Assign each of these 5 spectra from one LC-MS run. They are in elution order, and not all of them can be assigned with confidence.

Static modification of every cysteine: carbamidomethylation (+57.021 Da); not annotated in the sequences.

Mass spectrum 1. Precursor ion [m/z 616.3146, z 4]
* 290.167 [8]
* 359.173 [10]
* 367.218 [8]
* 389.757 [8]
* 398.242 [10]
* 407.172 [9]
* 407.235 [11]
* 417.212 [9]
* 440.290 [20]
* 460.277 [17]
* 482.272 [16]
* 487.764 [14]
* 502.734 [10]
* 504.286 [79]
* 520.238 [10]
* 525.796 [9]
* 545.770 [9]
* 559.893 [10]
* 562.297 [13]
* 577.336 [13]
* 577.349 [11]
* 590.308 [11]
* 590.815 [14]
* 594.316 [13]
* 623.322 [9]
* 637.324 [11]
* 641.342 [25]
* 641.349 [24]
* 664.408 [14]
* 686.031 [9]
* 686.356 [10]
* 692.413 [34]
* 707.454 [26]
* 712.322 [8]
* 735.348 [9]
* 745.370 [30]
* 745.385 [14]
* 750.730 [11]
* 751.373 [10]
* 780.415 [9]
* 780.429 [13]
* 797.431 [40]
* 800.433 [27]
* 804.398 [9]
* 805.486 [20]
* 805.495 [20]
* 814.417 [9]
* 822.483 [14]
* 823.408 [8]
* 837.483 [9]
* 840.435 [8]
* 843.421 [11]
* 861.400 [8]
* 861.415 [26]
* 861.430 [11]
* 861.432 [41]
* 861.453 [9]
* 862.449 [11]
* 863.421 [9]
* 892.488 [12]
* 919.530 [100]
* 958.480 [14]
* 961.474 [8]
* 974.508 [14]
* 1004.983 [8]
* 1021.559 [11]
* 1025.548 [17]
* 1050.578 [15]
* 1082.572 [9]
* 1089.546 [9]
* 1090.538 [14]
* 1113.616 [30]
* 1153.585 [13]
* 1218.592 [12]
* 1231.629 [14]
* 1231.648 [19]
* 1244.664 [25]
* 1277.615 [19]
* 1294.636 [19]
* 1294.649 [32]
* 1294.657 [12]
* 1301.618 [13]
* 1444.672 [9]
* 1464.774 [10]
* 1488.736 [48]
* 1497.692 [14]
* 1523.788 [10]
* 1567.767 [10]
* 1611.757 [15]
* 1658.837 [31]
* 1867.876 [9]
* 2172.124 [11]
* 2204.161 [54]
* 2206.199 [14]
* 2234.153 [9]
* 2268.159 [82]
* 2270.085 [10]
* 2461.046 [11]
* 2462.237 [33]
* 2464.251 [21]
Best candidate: GHPDLRPILNMEDLGYHPM(ox)LK, high, 99%
Error: +1.9 ppm | Stretches of unproven order: G1-H2, P3-D4, L5-N10, M19-K21
Assignments: 359.173: internal LNM, 407.172: b4, 407.235: y3, 440.290: y4-64, 482.272: internal PDLR, 487.764: y8^2+, 504.286: y4, 577.349: y5-64, 641.342: y5, 686.031: y17^3+, 692.413: internal PDLRPI, 797.431: y7-64, 804.398: y6, 861.430: y7, 974.508: y8, 1025.548: y9-64, 1089.546: y9, 1113.616: b10, 1218.592: y10, 1231.629: prec^2+, 1244.664: b11, 1488.736: b13, 1658.837: b15, 2204.161: y19-64, 2268.159: y19, 2462.237: prec

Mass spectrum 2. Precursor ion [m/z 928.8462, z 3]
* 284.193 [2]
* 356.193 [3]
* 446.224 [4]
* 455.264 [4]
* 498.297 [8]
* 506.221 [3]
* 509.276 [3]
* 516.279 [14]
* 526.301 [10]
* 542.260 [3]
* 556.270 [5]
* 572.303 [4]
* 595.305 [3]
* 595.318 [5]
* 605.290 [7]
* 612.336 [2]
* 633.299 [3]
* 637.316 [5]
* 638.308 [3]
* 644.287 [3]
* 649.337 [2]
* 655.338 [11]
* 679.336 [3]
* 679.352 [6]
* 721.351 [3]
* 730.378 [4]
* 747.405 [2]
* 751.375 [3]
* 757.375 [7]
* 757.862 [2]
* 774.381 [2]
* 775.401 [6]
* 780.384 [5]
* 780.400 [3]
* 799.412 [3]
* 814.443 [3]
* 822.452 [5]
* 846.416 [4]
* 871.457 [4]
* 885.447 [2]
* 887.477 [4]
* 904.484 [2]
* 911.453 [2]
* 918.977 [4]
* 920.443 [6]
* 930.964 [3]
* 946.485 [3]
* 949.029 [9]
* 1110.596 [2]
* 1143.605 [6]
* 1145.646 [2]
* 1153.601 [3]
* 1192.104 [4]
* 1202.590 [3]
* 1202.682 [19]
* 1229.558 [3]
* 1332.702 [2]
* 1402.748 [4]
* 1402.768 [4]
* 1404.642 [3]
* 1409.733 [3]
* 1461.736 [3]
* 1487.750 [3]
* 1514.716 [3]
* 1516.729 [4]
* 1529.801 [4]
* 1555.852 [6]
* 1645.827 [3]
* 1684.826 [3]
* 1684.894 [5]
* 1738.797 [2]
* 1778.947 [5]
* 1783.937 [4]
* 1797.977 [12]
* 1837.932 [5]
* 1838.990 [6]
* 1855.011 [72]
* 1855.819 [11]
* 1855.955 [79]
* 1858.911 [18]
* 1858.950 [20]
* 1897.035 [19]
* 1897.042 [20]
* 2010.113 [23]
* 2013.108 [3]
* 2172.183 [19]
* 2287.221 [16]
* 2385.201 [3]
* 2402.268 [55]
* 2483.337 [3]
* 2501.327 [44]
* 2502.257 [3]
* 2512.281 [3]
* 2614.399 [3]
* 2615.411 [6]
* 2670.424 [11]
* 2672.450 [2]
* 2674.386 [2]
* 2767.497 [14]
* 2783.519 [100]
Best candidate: IGIVDNYIVIEINGKPVNSQKDVEK, fairly high, 90%
Error: +3.5 ppm | Stretches of unproven order: I1-G2, I12-K15, P16-K25
Assignments: 284.193: b3, 498.297: b5, 572.303: y10^2+, 595.305: b6-17, 612.336: b6, 747.405: a7, 775.401: b7, 871.457: b8-17, 949.029: y17^2+, 1143.605: y10, 1555.852: y14, 1684.894: y15, 1797.977: y16, 1897.042: y17, 2010.113: y18, 2287.221: y20, 2385.201: y21-17, 2402.268: y21, 2483.337: y22-18, 2501.327: y22, 2614.399: y23, 2615.411: y23 isotope

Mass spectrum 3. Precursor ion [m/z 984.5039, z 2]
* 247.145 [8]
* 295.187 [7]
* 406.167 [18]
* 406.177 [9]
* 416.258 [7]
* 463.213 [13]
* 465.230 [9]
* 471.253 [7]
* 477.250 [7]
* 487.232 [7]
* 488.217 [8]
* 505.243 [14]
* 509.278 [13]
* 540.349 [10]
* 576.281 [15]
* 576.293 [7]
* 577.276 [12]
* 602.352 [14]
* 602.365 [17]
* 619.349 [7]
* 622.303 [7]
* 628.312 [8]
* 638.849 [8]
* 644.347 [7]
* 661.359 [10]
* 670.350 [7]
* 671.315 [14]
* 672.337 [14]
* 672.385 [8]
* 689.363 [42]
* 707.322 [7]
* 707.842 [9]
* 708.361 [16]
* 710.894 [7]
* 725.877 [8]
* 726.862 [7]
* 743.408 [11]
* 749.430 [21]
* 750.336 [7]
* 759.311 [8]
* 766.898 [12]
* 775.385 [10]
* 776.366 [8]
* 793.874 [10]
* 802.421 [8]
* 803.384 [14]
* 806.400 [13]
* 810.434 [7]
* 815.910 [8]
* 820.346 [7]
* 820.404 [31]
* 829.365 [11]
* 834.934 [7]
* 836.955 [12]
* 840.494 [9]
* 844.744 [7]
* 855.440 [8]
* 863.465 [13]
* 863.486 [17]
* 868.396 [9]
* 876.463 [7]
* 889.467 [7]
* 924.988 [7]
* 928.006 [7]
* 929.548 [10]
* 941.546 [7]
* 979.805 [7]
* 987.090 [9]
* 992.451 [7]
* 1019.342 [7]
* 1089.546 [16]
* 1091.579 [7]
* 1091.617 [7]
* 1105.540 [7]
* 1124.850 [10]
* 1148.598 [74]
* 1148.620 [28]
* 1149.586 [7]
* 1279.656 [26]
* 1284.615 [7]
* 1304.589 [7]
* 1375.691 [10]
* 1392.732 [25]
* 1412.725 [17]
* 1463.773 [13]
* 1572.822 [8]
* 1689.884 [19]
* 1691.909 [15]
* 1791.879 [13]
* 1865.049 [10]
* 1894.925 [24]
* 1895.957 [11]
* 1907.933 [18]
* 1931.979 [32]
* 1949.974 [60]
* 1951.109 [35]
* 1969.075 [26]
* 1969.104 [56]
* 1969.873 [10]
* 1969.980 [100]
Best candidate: YNQVALMGDINFSNILR, low, 50% or YNQVAIMGDINFSNILR, low, 50%
These differ only by I and L, which have the same mass.
Assignments (top candidate): 406.177: b3, 477.250: a4, 487.232: b4-18, 488.217: b4-17, 505.243: b4, 576.281: b5, 602.365: y5, 672.337: b6-17, 689.363: b6, 749.430: y6, 803.384: b7-17, 820.404: b7, 836.955: y15-18^2+, 863.465: y7, 992.451: b9, 1091.579: y9, 1105.540: b10, 1148.598: y10, 1279.656: y11, 1375.691: y12-17, 1392.732: y12, 1463.773: y13

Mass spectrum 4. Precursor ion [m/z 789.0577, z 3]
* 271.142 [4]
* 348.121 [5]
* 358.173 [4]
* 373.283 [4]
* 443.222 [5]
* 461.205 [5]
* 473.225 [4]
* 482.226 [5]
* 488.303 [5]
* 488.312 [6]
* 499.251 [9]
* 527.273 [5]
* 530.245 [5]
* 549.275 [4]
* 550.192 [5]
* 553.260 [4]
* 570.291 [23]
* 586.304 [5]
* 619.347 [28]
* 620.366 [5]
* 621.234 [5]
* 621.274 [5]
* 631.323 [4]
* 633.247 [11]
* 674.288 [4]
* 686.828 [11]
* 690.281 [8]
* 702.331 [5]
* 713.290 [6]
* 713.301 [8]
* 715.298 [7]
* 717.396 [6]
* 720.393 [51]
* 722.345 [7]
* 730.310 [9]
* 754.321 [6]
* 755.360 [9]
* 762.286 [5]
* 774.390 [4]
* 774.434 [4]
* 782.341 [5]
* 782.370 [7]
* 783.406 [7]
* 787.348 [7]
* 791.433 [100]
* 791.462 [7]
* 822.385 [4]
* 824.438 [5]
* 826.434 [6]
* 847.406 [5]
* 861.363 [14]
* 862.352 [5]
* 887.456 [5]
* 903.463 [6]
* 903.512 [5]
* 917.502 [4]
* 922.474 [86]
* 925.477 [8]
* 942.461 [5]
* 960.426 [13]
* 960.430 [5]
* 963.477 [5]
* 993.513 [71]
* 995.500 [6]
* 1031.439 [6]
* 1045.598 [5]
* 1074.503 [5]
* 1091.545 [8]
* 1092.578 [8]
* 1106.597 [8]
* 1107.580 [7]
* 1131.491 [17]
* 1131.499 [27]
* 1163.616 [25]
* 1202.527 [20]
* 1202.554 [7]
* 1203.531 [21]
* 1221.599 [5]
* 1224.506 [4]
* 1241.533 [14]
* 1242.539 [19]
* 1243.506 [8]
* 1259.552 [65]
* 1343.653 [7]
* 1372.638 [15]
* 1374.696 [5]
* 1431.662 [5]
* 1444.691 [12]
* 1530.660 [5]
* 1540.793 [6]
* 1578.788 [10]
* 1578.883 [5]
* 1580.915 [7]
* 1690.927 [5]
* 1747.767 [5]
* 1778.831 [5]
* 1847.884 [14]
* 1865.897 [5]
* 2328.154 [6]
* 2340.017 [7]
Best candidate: LDGNVACMVNGAGLAMATMDIIK, high, 99%
Error: +8.6 ppm | Stretches of unproven order: L1-V5, N10-G11, I21-K23
Assignments: 271.142: internal GNV, 348.121: internal TMD, 373.283: y3, 461.205: internal TMDI, 482.226: b5-17, 488.312: y4, 499.251: b5, 553.260: b6-17, 570.291: b6, 619.347: y5, 713.290: b7-17, 720.393: y6, 730.310: b7, 791.433: y7, 861.363: b8, 922.474: y8, 960.426: b9, 993.513: y9, 1106.597: y10, 1131.491: b11, 1163.616: y11, 1202.527: b12, 1203.531: b12 isotope, 1241.533: b13-18, 1242.539: b13-17, 1259.552: b13, 1372.638: b14, 1778.831: y17-17

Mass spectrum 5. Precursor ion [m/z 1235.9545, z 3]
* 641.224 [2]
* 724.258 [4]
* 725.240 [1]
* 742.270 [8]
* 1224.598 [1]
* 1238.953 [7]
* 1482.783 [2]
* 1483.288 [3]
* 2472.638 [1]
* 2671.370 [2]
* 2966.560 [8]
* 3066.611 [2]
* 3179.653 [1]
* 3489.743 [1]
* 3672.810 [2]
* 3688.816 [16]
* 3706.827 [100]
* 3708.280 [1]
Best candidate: ESM(ox)YNTPPVFPVYASLLTLQHLENNGGIAAAESR, low, 60% or something else, low, 40%
Assignments: 641.224: b5, 724.258: b6-18, 725.240: b6-17, 742.270: b6, 1482.783: y28^2+, 1483.288: y28^2+ isotope, 2671.370: y25, 3179.653: y30, 3489.743: y32

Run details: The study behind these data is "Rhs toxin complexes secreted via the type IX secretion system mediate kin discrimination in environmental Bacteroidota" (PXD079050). Sampled organism(s): Chryseobacterium nematophagum. Sample details: material: culture supernatant (secreted proteins); time: overnight culture; extract: TCA precipitation. The peptides come from proteins digested with trypsin. The experiment used timsTOF HT as its mass spectrometer.